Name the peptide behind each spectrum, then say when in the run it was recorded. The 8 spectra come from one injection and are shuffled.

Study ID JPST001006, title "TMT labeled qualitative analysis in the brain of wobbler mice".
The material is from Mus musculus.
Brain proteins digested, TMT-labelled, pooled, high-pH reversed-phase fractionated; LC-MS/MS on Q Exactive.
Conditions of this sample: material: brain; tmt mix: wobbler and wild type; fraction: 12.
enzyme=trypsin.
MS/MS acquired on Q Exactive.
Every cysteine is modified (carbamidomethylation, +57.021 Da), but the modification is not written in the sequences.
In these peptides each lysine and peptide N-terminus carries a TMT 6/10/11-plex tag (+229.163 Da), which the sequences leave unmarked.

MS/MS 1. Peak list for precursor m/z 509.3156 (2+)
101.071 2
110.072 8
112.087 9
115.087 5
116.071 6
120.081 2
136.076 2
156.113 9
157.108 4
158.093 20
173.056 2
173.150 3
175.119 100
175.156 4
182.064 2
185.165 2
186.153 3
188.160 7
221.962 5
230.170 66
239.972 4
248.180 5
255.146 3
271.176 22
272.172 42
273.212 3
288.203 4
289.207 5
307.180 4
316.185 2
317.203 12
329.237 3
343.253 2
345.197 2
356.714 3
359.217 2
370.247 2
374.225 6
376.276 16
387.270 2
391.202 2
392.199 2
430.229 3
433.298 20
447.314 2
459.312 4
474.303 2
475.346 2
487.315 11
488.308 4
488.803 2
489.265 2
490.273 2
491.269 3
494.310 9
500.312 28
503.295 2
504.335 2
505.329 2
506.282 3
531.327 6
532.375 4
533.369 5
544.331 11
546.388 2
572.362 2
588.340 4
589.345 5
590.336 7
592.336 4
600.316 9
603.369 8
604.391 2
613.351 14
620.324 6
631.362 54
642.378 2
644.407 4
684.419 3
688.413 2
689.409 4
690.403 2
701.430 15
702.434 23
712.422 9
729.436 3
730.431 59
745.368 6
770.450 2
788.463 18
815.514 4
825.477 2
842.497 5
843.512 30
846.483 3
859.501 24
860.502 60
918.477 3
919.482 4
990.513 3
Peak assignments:
* 175.119 = y1+
* 230.170 = cleaved tag
* 730.431 = b6+
* 631.362 = b5+
* 843.512 = b7+
* 500.312 = precursor-H2O++
* 702.434 = a6+
* 271.176 = y2-NH3+
* 158.093 = y1-NH3+
* 701.430 = y7+
* 613.351 = b5-H2O+
* 317.203 = b1+
* 544.331 = b4+
* 487.315 = b3+
* 712.422 = b6-H2O+
* 112.087 = immonium R-NH3
* 603.369 = a5+
* 374.225 = b2+
* 531.327 = y5+
* 289.207 = a1+
* 288.203 = y2+
* 644.407 = y6+
* 459.312 = a3+
* 815.514 = a7+
* 157.108 = y1-H2O+
* 387.270 = y3+
* 370.247 = y3-NH3+
* 474.303 = y4+
Call: SGLGSVLR, 99%
RT: 29.0 min

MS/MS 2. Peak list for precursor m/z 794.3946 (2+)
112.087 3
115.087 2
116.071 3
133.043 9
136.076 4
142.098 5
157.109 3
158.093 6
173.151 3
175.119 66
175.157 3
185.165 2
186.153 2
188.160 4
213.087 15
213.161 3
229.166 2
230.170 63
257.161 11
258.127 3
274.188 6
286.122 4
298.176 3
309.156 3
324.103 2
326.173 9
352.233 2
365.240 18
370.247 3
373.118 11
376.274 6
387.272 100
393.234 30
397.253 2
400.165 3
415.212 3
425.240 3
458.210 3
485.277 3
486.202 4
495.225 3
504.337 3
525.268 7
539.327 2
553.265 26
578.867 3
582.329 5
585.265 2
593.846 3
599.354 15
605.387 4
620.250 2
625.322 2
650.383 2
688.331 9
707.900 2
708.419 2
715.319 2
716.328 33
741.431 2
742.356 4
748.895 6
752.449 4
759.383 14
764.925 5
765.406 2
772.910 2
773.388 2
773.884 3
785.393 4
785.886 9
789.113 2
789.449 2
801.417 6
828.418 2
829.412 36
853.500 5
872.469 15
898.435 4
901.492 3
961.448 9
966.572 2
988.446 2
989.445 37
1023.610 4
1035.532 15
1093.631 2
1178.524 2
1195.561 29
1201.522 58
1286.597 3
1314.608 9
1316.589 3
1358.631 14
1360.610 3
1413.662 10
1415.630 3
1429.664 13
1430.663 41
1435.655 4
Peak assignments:
* 387.272 = y3+
* 175.119 = y1+
* 230.170 = cleaved tag
* 1201.522 = b7+
* 989.445 = b5+
* 829.412 = b4+
* 716.328 = b3+
* 393.234 = b1+
* 1195.561 = y9+
* 553.265 = b2+
* 365.240 = a1+
* 213.087 = int PD
* 599.354 = y5+
* 872.469 = y7+
* 1035.532 = y8+
* 759.383 = y6+
* 373.118 = int CPD
* 257.161 = y2-NH3+
* 133.043 = immonium C(cam)
* 1314.608 = b8+
* 961.448 = a5+
* 326.173 = int PDI
* 785.886 = precursor-NH3++
* 688.331 = a3+
* 525.268 = a2+
* 158.093 = y1-NH3+
* 801.417 = a4+
* 274.188 = y2+
* 582.329 = y5-NH3+
* 486.202 = int ICPD
* 136.076 = immonium Y
* 742.356 = y6-NH3+
* 785.393 = precursor-H2O++
* 485.277 = y4-NH3+
* 425.240 = int PDIV
* 370.247 = y3-NH3+
* 213.161 = int IV
* 112.087 = immonium R-NH3
* 157.109 = y1-H2O+
* 185.165 = int IV-CO
* 324.103 = int CY
* 1178.524 = y9-NH3+
Call: YCYICPDIVR, 99%
RT: 38.2 min

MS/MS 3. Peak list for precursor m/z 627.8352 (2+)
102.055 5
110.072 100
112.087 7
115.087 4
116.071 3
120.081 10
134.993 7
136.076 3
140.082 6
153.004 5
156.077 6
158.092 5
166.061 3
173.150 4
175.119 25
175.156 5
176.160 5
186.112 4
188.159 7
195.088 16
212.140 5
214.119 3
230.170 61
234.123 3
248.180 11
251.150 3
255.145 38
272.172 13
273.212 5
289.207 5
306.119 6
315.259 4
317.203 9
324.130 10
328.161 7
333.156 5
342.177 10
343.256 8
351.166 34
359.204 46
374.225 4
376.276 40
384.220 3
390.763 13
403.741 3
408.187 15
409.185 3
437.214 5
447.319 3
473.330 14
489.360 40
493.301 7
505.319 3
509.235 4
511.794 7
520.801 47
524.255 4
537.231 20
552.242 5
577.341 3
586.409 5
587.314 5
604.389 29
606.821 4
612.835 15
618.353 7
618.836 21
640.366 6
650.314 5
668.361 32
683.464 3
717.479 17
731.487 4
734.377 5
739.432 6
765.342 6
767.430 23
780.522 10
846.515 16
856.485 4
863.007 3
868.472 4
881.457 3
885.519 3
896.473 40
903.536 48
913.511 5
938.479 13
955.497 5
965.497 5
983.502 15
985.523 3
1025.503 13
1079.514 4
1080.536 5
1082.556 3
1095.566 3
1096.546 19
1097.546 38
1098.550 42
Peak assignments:
* 230.170 = cleaved tag
* 359.204 = y3+
* 896.473 = b6+
* 255.145 = y2-NH3+
* 668.361 = b4+
* 175.119 = y1+
* 767.430 = b5+
* 618.836 = precursor-H2O++
* 983.502 = b7+
* 272.172 = y2+
* 938.479 = y8+
* 342.177 = y3-NH3+
* 120.081 = immonium F
* 317.203 = b1+
* 493.301 = a3+
* 112.087 = immonium R-NH3
* 640.366 = a4+
* 739.432 = a5+
* 102.055 = immonium E
* 158.092 = y1-NH3+
* 965.497 = b7-H2O+
* 587.314 = y5+
* 734.377 = y6+
* 289.207 = a1+
* 868.472 = a6+
* 374.225 = b2+
* 881.457 = y7+
Call: SGFFVESPR, 99%
RT: 33.2 min

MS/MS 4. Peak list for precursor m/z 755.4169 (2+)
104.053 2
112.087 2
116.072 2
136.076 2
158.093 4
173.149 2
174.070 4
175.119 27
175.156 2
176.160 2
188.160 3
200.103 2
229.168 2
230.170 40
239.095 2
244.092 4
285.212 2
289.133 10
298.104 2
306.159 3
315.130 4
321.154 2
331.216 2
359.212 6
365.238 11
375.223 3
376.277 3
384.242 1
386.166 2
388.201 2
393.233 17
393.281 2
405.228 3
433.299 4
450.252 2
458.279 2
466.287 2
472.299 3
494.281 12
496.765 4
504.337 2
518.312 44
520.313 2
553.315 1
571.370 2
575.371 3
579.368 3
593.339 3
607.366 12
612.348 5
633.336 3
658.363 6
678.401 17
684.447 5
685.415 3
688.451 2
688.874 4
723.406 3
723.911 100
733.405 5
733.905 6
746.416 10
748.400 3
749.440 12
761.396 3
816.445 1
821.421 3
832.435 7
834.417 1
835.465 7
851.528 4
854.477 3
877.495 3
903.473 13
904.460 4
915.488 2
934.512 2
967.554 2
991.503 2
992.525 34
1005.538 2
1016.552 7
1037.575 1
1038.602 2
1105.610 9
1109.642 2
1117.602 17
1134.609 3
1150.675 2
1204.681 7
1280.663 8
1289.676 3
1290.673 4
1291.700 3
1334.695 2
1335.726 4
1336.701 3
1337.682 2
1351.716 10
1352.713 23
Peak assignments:
* 518.312 = y4+
* 230.170 = cleaved tag
* 992.525 = b7+
* 175.119 = y1+
* 678.401 = b4+
* 1117.602 = y10+
* 393.233 = b1+
* 903.473 = y8+
* 494.281 = b2+
* 607.366 = b3+
* 749.440 = b5+
* 365.238 = a1+
* 289.133 = y2-NH3+
* 746.416 = precursor-H2O++
* 1105.610 = b8+
* 1204.681 = b9+
* 832.435 = y7+
* 1016.552 = y9+
* 315.130 = int AQD
* 1335.726 = b10+
* 244.092 = int QD
* 158.093 = y1-NH3+
* 579.368 = a3+
* 761.396 = y6+
* 877.495 = b6+
* 306.159 = y2+
* 405.228 = y3+
* 633.336 = y5+
* 136.076 = immonium Y
* 388.201 = y3-NH3+
* 104.053 = immonium M
* 466.287 = a2+
* 112.087 = immonium R-NH3
* 200.103 = int AQ
* 386.166 = int AAQD
Call: YTLAAQDLVMR, 99%
RT: 40.7 min

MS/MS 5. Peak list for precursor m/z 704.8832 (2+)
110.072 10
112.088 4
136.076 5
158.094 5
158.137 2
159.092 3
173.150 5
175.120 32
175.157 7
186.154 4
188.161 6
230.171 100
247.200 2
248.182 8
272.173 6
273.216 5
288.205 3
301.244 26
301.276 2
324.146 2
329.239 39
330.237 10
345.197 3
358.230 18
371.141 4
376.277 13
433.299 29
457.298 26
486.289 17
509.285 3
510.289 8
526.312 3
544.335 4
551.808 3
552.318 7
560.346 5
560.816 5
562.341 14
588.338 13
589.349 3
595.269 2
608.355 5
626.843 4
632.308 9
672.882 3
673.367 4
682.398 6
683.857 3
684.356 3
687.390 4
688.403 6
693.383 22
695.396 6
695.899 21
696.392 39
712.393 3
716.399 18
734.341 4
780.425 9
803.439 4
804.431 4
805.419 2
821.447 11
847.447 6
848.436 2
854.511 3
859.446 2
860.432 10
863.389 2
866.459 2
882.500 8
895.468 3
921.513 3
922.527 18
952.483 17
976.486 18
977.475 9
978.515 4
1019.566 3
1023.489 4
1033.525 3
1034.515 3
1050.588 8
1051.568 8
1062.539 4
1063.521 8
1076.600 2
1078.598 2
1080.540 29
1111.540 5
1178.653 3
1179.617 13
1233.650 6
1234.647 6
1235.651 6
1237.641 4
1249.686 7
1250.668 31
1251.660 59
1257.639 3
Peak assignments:
* 230.171 = cleaved tag
* 329.239 = b1+
* 433.299 = y2+
* 1080.540 = y7+
* 457.298 = b2+
* 301.244 = a1+
* 693.383 = y4+
* 716.399 = b4+
* 976.486 = b6+
* 952.483 = y6+
* 562.341 = y3+
* 588.338 = b3+
* 376.277 = y1+
* 821.447 = y5+
* 1063.521 = y7-NH3+
* 688.403 = a4+
* 847.447 = b5+
* 560.346 = a3+
* 544.335 = y3-H2O+
* 803.439 = y5-H2O+
* 1062.539 = y7-H2O+
Call: VQMQMEGK, 99%
RT: 28.4 min

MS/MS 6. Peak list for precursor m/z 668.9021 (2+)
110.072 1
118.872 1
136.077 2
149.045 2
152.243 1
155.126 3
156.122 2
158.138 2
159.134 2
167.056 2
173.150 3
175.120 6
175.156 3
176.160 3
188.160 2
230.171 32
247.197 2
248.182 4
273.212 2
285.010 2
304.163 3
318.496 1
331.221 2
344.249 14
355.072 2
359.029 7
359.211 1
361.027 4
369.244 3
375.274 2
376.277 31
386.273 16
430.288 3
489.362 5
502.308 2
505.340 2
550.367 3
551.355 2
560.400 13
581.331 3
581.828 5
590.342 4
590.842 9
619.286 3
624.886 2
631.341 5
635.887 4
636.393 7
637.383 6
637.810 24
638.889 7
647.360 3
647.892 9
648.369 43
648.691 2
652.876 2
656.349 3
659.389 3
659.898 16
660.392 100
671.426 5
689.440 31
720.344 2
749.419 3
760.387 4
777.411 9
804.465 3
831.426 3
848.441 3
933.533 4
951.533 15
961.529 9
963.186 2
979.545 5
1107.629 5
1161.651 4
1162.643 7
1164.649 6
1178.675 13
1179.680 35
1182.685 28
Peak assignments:
* 660.392 = precursor-NH3++
* 648.369 = b3+
* 230.171 = cleaved tag
* 689.440 = y4+
* 376.277 = y1+
* 659.898 = precursor-H2O++
* 386.273 = b1+
* 951.533 = y6+
* 560.400 = y3+
* 961.529 = b6+
* 777.411 = b4+
* 631.341 = b3-NH3+
* 671.426 = y4-H2O+
* 489.362 = y2+
* 760.387 = b4-NH3+
* 933.533 = y6-H2O+
* 848.441 = b5+
* 804.465 = y5+
* 831.426 = b5-NH3+
* 749.419 = a4+
* 505.340 = a2+
Call: RFDEAIK, 99%
RT: 25.8 min

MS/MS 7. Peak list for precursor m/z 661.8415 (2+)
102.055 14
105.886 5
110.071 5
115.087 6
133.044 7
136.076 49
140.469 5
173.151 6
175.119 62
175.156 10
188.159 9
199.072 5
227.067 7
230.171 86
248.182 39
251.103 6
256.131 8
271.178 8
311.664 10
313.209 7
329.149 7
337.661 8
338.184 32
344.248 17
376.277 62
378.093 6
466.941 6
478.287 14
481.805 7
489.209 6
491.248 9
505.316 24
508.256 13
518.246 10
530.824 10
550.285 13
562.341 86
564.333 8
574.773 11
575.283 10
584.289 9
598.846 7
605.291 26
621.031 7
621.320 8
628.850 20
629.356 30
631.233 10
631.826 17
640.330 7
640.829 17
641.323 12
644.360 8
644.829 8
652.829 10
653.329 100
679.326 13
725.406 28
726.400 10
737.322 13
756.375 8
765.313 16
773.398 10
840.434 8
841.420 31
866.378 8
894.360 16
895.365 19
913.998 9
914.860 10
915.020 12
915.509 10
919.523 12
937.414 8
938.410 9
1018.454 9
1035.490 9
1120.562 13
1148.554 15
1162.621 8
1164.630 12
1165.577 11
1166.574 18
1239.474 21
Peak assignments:
* 653.329 = precursor-NH3++
* 230.171 = cleaved tag
* 175.119 = y1+
* 1148.554 = b7+
* 102.055 = immonium E
* 550.285 = y4+
* 679.326 = y5+
* 652.829 = precursor-H2O++
* 518.246 = b6++
* 773.398 = b4+
* 1035.490 = b6+
* 938.410 = y7+ iso1
* 1018.454 = b6-NH3+
* 644.360 = b3+
* 937.414 = y7+
* 271.178 = y2-NH3+
* 756.375 = b4-NH3+
Call: REEEMMIR, 95%
RT: 21.6 min

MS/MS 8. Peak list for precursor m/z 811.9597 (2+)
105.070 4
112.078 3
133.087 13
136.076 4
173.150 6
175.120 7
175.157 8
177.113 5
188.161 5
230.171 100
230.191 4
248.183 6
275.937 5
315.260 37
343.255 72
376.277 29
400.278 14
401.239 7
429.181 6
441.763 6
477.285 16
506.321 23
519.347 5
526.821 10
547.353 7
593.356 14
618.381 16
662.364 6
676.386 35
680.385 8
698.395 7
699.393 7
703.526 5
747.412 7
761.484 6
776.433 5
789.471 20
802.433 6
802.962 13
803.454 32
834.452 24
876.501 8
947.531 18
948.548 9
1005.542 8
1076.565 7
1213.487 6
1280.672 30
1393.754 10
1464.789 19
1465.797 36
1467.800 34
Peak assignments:
* 230.171 = cleaved tag
* 343.255 = b1+
* 315.260 = a1+
* 676.386 = b4+
* 803.454 = precursor-NH3++
* 1280.672 = y9+
* 376.277 = y1+
* 834.452 = y5+
* 789.471 = b5+
* 947.531 = y6+
* 618.381 = y3+
* 400.278 = b2+
* 802.962 = precursor-H2O++
* 1005.542 = b7+
* 876.501 = b6+
* 547.353 = b3+
* 1076.565 = y7+
* 747.412 = y4+
* 519.347 = a3+
Call: IGFEISENQK, 99%
RT: 37.1 min